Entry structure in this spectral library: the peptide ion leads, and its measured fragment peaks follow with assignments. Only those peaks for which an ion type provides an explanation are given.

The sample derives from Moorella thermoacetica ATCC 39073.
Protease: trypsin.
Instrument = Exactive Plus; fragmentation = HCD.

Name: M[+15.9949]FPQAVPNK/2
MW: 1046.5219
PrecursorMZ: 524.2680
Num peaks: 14
84.045 7 Imm-Q-NH3
84.081 11 Imm-K-NH3
129.102 24 y1-H2O
147.113 12 y1
261.156 7 y2
267.116 100 a2
295.110 13 b2
297.155 31 int. PQA
340.198 6 y3-H2O
358.208 71 y3
377.215 25 y7^2
396.223 27 int. PQAV
626.325 6 b6-CH4SO
753.424 34 y7
ID confidence: 99%

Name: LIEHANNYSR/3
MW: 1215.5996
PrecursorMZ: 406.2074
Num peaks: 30
86.097 100 Imm-L/I
87.056 3 Imm-N
102.055 3 Imm-E
110.071 28 Imm-H
136.075 11 Imm-Y
158.092 2 y1-NH3
175.119 12 y1
199.180 23 a2
209.104 4 int. HA
227.175 3 b2
239.113 3 int. EH-CO
249.098 18 int. EH-H2O
262.150 11 y2
267.108 13 int. EH
320.134 3 int. EHA-H2O
338.145 3 int. EHA
380.192 6 int. IEH
422.688 7 y7-NH3^2
425.214 7 y3
431.201 30 y7^2
486.717 10 y8-H2O^2
495.721 5 y8^2
539.254 6 y4
543.755 3 y9-NH3^2
552.265 6 y9^2
636.272 3 y5-NH3
653.299 16 y5
707.310 7 y6-NH3
724.335 32 y6
861.390 6 y7
ID confidence: 99%

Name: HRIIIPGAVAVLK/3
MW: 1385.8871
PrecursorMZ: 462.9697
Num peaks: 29
110.071 12 Imm-H
129.102 28 y1-H2O
130.086 14 y1-NH3
147.113 29 y1
155.081 11 int. PG
204.129 12 b3^2
226.119 16 int. PGA
260.199 15 y2
260.671 74 b4^2
294.167 16 b2
299.171 12 int. GAVA
317.213 23 b5^2
325.187 21 int. PGAV
359.267 9 y3
377.744 65 y8^2
396.224 42 int. PGAVA
407.251 22 b3
429.769 12 b8^2
430.306 15 y4
492.341 24 a4
495.292 31 int. PGAVAV
520.335 100 b4
529.370 9 y5
600.409 8 y6
605.425 40 a5
633.419 55 b5
657.429 37 y7
754.482 56 y8
858.531 8 b8
ID confidence: 99%

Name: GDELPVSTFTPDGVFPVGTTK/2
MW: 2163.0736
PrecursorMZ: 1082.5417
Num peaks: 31
169.133 35 int. PV-CO
173.055 34 b2
197.128 21 int. PV
243.133 10 int. EL
248.159 6 y2
284.160 20 int. PVS
302.097 59 b3
369.176 16 int. PDGV
385.207 7 int. PVST
387.188 7 a4
406.229 16 y4
415.180 12 b4
512.234 8 b5
516.241 7 int. PDGVF
532.274 8 int. PVSTF
584.341 9 y6-H2O
602.349 94 y6
611.301 7 b6
633.325 11 int. PVSTFT
749.418 38 y7
875.459 9 y17^2
905.507 36 y9
1020.532 8 y10
1099.580 10 y11-H2O
1117.585 100 y11
1218.632 42 y12
1365.701 24 y13
1466.749 21 y14
1553.779 35 y15
1652.845 7 y16
1749.900 30 y17
ID confidence: 99%

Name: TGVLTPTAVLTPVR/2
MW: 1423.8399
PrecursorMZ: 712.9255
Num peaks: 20
143.118 8 int. AV-CO
159.076 13 b2
171.113 7 int. AV
175.119 23 y1
185.165 14 int. VL-CO
199.107 6 int. TP
213.159 11 int. VL
215.139 11 int. LT
258.144 40 b3
371.235 11 b4
454.266 10 b5-H2O
472.284 11 b5
477.292 7 y9^2
585.373 8 y5
684.442 9 y6
755.481 7 y7
856.528 7 y8
953.577 100 b10
1054.625 25 b11
1167.709 12 y11
ID confidence: 99%

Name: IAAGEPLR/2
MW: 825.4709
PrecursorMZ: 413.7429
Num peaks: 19
70.066 5 Imm-P
86.097 100 Imm-L/I
102.055 2 Imm-E
115.087 3 int. AA-CO
129.066 2 int. AG
143.081 4 int. AA
157.133 32 a2
175.119 7 y1
185.128 26 b2
187.071 1 int. GE
211.143 1 int. PL
256.165 2 b3
368.228 5 y3-NH3
385.255 13 y3
514.301 2 y4
571.319 9 y5
625.333 1 y6-NH3
642.356 31 y6
713.392 15 y7
ID confidence: 99%